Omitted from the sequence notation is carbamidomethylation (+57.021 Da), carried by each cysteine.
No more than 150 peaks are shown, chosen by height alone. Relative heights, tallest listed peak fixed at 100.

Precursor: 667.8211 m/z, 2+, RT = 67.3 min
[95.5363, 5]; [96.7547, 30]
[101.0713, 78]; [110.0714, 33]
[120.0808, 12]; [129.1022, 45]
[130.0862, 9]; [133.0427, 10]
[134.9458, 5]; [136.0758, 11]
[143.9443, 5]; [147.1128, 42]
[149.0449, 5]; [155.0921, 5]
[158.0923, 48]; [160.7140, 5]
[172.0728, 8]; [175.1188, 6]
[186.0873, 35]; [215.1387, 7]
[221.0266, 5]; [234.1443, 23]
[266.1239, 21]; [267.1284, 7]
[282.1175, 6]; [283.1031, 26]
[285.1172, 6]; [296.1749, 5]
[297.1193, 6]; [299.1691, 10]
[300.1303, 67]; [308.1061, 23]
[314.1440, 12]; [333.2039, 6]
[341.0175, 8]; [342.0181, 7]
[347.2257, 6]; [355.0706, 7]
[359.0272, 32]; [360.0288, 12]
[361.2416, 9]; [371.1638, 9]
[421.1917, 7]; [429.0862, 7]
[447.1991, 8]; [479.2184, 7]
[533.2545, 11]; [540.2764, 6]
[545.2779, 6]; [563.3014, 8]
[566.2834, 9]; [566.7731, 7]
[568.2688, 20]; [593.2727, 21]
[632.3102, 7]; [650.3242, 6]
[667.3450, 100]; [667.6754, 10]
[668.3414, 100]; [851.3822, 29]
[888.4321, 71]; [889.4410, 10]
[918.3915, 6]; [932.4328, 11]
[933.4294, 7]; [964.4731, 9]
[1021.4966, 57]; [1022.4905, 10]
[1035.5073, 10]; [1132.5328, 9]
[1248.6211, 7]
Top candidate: NAQGLCQSELSK (confidence 99%)
Intensity explained: 36%; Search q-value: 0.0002; Stretches of unproven order: N1-A2, C6-Q7, S8-E9
Assignments: y1 = 147.11; y2 = 234.14; y3 = 347.23; y5 = 563.30; y7 = 851.38; y8 = 964.47; y9 = 1021.50; b2 = 186.09; b3 = 314.14; b4 = 371.16; y1-H2O = 129.10; y1-NH3 = 130.09; y10-NH3 = 1132.53; y10-H2O(2+) = 566.28; y10-NH3(2+) = 566.77; b3-NH3 = 297.12; a2 = 158.09; internal QGL = 299.17; imm. Q = 101.07; imm. C(cam) = 133.04

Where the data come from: Origin (species): Trichoplax sp. H2. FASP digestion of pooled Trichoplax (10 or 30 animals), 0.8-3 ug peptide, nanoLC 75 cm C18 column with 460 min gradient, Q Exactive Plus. Experimental condition: material: whole animals. Proteins were subjected to digestion with trypsin. Precursor fragmentation: HCD.